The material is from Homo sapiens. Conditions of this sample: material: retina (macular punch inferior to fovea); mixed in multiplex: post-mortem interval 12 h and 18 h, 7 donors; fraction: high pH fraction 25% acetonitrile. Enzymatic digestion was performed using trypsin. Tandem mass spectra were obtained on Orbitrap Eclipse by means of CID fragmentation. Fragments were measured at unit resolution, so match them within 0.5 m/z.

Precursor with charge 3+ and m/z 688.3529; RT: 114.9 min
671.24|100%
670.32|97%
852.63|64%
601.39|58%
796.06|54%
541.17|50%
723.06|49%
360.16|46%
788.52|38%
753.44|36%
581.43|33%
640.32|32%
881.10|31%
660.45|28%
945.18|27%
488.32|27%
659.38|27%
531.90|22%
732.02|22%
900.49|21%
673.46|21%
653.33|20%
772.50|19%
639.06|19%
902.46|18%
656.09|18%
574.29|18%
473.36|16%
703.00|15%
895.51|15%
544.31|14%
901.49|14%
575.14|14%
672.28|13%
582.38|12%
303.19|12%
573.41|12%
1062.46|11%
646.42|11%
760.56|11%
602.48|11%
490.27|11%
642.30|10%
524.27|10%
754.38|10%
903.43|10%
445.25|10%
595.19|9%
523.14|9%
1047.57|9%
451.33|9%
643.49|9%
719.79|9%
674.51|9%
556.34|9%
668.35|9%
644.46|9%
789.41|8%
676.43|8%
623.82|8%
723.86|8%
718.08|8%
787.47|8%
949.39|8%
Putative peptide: (+304.21)-AC(+47.98)LIFFDEIDAIGGAR
Estimated confidence: 85%
Other possibilities: other (confidence 15%)
Modified residues: a TMTpro tag on the N-terminus and trioxidation on C2; Molecular formula: C85[13C]7H144N20[15N]2O29S; Explained intensity: 35%; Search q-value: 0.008; Taxon: Homo sapiens; Neutral mass: 2062.037 Da
Peaks accounted for: 303.19 [y3]; 360.16 [y4]; 451.33 [y9++]; 473.36 [y5]; 544.31 [y6]; 640.32 [b3]; 642.30 [y7-NH3]; 646.42 [b8++]; 656.09 [y12++]; 659.38 [y7]; 703.00 [b9++]; 753.44 [b4]; 754.38 [b4 isotope]; 772.50 [y8]; 796.06 [b11++]; 852.63 [b12++]; 881.10 [b13++]; 900.49 [b5]; 945.18 [b15++]; 1047.57 [b6]